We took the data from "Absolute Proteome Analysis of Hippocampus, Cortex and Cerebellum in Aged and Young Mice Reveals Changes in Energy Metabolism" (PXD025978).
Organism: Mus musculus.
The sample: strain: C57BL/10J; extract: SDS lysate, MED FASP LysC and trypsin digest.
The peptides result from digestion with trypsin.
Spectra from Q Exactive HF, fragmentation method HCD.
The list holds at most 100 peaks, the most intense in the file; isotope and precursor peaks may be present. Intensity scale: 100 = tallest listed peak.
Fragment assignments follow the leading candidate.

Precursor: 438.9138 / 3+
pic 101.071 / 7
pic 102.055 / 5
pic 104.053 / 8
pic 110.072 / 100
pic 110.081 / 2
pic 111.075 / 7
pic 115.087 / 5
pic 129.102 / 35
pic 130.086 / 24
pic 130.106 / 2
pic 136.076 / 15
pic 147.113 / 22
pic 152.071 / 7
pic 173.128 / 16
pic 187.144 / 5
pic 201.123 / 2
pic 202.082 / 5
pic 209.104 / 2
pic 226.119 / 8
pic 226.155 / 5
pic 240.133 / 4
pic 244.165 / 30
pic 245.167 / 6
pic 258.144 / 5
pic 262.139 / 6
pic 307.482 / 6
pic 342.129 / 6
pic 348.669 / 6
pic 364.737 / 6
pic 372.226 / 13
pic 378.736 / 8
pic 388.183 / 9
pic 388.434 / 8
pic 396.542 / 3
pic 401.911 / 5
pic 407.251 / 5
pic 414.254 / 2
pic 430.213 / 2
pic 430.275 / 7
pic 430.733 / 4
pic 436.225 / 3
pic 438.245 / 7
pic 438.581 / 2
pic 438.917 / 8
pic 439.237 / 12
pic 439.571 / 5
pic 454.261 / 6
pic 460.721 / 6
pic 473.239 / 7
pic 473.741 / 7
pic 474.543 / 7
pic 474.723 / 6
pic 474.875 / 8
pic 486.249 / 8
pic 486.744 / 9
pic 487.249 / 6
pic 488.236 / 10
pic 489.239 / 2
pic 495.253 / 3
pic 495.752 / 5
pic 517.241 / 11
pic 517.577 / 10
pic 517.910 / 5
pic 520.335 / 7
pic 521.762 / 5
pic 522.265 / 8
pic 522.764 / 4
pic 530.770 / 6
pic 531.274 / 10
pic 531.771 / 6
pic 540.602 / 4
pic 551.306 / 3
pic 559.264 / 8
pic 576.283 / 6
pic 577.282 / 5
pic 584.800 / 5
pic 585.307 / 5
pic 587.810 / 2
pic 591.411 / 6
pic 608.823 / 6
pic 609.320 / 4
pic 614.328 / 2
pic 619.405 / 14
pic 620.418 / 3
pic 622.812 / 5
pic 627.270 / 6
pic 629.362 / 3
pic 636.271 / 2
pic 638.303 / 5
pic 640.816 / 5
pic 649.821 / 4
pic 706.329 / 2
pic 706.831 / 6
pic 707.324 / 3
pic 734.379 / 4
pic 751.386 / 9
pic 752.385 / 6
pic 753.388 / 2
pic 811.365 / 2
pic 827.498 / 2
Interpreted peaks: 147.113 is y1 +K; 262.139 is y2 +D; 488.236 is y4 +PE; 559.264 is y5 +A; 348.669 is y6²⁺ +H; 407.251 is b3 +RHL; 520.335 is b4 +L; 619.405 is b5 +V; 378.736 is b6²⁺ +H; 827.498 is b7 +A; 414.254 is b7²⁺; 129.102 is y1-H2O; 130.086 is y1-NH3; 454.261 is b8-NH3²⁺; 591.411 is a5; 438.917 is precursor³⁺; 342.129 is internal PED; 102.055 is imm E; 110.072 is imm H; 111.075 is imm H 13C; 130.106 is y1-H2O 13C; 489.239 is y4 13C
Proposed peptides: {"RHLLVHAPEDK": "99%"}
Mods: none | Molecular formula: C58H95N19O16 | Calculated mass: 1313.7204 Da | Precursor mass error: -0.6 ppm | Explained intensity: 38% | Bond coverage: 7 of 10 | Protein match: ATP-citrate synthase (Acly, Q91V92) | Protein positions: 167-177 | Observed mass: 1313.720 Da | Stretches of unproven order: R1-L3, P8-E9